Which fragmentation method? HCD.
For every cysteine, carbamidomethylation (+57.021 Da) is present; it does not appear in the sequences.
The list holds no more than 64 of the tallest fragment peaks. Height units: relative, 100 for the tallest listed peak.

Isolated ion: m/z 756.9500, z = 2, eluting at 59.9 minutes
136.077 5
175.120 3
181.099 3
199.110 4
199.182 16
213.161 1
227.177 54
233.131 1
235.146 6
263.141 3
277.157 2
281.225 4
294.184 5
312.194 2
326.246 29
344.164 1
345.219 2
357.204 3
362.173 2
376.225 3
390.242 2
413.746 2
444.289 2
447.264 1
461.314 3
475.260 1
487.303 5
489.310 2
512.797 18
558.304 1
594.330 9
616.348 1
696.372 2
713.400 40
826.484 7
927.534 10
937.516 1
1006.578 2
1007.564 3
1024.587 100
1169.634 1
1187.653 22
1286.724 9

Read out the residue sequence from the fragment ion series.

Since the precursor at m/z 756.9500 has charge 2+, its neutral mass is 1511.885 Da.

y series, reading in from the C-terminus, initial value water plus a proton (19.018):
y1 175.120: +156.102 = R
y? 487.303: +312.183 = a mass that would fit R + R
y? 616.348: +129.045 = E
y? 713.400: +97.052 = P
y? 826.484: +113.084 = L/I
y? 927.534: +101.050 = T
y? 1024.587: +97.053 = P
y? 1187.653: +163.066 = Y
y? 1286.724: +99.071 = V
Gap between the last y ion and the whole peptide (MH+): 226.17 = a mass that would fit L/I + L/I

For the b series, read from the N-terminus and start from a proton (1.007):
b2 227.177: +226.170 = a mass that would fit L/I + L/I
b3 326.246: +99.069 = V
b4 489.310: +163.064 = Y

What the steps support is {226.170}VYPTLPE{312.183}R; they leave the rest open. Leu and Ile weigh the same, so both are written L.

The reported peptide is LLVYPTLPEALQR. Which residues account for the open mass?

226.170: LL, 226.168 by calculation
312.183: ALQ, 312.180 by calculation
Whole peptide: calculated 1511.871 Da, measured 1511.885.

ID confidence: very strong
Peaks accounted for: y9 = 1024.587 | b2 = 227.177 | y6 = 713.400 | b3 = 326.246 | y10 = 1187.653 | y9^2 = 512.797 | a2 = 199.182 | y8 = 927.534 | y10^2 = 594.330 | y11 = 1286.724 | y7 = 826.484 | internal-VY-CO = 235.146 | immonium Y = 136.077 | y4 = 487.303 | internal-PTL-H2O = 294.184 | internal-PT = 199.110 | a4 = 461.314 | internal-PT-H2O = 181.099 | internal-VY = 263.141 | internal-LVY = 376.225 | y6^2 = 357.204 | y1 = 175.120 | y9-NH3 = 1007.564 | y9-H2O = 1006.578 | internal-PTL = 312.194 | y7^2 = 413.746 | internal-YPT = 362.173 | b4 = 489.310 | y6-NH3 = 696.372 | internal-YPTL = 475.260 | internal-LV = 213.161 | internal-YPT-H2O = 344.164 | y5 = 616.348 | y10-H2O = 1169.634